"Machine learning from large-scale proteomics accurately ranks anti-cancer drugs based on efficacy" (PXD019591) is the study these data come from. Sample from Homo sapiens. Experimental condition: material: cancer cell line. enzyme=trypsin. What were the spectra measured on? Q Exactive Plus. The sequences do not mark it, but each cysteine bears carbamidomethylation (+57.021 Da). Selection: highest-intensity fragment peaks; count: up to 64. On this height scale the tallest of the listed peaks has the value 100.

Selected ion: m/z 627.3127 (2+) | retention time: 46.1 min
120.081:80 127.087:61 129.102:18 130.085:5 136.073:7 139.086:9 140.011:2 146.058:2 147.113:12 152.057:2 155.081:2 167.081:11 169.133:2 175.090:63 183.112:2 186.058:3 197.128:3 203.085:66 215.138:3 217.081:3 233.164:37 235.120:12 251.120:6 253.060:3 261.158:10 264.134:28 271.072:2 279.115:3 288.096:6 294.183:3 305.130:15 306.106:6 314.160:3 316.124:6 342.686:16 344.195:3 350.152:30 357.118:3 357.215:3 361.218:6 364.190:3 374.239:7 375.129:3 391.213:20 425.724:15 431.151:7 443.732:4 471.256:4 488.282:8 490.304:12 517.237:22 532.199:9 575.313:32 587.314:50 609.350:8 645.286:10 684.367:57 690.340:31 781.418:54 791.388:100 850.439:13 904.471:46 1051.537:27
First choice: AMFLTDSNNIK
Estimated probability: 0.99
PTMs: none
Chemical formula: C54H88N14O18S
Mass error: -1.1 ppm
Cleavages seen: 8 of 10
Protein: Lysine--tRNA ligase (KARS1, Q15046)
Order not fixed by the main ion series: A1-M2, N9-I10
Assignments:
147.113,y1
374.239,y3
488.282,y4
575.313,y5
690.340,y6
791.388,y7
904.471,y8
1051.537,y9
203.085,b2
350.152,b3
129.102,y1-H2O
130.085,y1-NH3
357.215,y3-NH3
471.256,y4-NH3
443.732,y8-H2O++
175.090,a2
197.128,int(LT-H2O)
215.138,int(LT)
217.081,int(TD)
233.164,int(FL-CO)
251.120,int(MF-CO)
261.158,int(FL)
279.115,int(MF)
316.124,int(SNN)
431.151,int(DSNN)
120.081,imm. F